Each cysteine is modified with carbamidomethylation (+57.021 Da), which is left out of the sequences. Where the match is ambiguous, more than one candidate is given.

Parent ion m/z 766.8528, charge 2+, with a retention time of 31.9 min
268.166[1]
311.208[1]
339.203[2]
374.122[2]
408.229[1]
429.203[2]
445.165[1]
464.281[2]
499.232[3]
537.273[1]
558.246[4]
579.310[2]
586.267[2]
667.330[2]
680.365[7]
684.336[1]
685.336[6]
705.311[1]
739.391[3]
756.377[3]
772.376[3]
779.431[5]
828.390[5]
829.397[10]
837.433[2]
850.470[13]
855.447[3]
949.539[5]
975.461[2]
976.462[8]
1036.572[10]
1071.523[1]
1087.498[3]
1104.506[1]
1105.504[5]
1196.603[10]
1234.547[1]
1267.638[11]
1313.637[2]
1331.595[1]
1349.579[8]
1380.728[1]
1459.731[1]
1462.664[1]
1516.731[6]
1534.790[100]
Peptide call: AIDQ[Deamidated]EFGSFENFK
How sure: probable, 85%
Also possible: none
Chemical formula: C70H97N15O24
Error: +5.2 ppm
Precursor neutral mass: 1531.691 Da
Order not shown by the fragments: A1-Q4, G7-S8, N11-K13
Matched peaks: 408.23: y(3), 537.27: y(4), 684.34: y(5), 828.39: y(7), 975.46: y(8), 1104.51: y(9), 429.20: b(4), 558.25: b(5), 705.31: b(6), 1087.50: y(9)-NH3

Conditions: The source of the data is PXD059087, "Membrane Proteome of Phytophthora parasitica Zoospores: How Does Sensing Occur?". Sample organism: Phytophthora nicotianae. Recorded for this sample: material: zoospore flagella membrane fraction; time: zoospore stage; medium: V8 liquid medium, then 2% water agar for 7 days, zoospores released in water; extract: membrane-enriched (Mem-PER), SDS-PAGE gel band in-gel tryptic digest. enzyme=trypsin. What were the spectra measured on? timsTOF Pro.